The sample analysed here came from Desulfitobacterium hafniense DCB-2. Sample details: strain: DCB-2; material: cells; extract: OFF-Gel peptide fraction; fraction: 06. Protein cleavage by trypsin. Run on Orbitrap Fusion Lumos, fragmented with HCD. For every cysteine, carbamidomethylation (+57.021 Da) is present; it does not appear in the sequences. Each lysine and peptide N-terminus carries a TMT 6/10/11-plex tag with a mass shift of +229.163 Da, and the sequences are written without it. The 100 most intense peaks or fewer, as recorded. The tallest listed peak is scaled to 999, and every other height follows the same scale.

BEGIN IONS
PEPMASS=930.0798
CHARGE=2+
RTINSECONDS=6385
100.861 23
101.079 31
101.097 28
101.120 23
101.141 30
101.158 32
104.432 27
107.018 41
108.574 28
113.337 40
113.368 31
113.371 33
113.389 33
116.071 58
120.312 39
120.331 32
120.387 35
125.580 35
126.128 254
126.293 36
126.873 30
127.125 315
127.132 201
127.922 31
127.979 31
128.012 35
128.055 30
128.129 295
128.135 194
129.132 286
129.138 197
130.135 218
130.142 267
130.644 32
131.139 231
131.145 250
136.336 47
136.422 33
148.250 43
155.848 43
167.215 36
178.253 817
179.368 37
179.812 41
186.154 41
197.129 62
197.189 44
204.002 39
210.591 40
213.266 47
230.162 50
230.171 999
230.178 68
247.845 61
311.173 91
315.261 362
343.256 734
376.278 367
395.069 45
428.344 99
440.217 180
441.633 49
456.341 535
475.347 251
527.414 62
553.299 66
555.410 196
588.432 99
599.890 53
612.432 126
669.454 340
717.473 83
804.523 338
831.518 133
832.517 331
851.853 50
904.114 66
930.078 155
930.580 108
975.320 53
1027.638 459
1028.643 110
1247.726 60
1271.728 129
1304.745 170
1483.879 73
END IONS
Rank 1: IIVGGYPVNEIVK (high)
PTMs: only the fixed ones; Chemical formula: C82[13C]8H149N17[15N]2O22; Monoisotopic mass: 1858.1334 Da; Precursor mass error: +6.3 ppm; Bond coverage: 11 of 12; Source protein: Cobalamin B12-binding domain protein (Dhaf_2929, B8FYM9); Species: Desulfitobacterium hafniense
Interpreted peaks: 376.278: y1, 475.347: y2, 588.432: y3, 717.473: y4, 831.518: y5, 1027.638: y7, 1247.726: y9, 1304.745: y10, 343.256: b1, 456.341: b2, 555.410: b3, 612.432: b4, 669.454: b5, 832.517: b6, 1271.728: b10, 1483.879: b12, 315.261: a1, 428.344: a2, 527.414: a3, 804.523: a6, 930.078: p++, 197.129: int. PV, 311.173: int. PVN, 440.217: int. PVNE, 553.299: int. PVNEI, 230.171: intact tag, 126.128: reporter, 127.125: reporter, 127.132: reporter, 128.129: reporter, 128.135: reporter, 129.132: reporter, 129.138: reporter, 130.135: reporter, 130.142: reporter, 131.139: reporter, 131.145: reporter, 930.580: p++ isotope, 1028.643: y7 isotope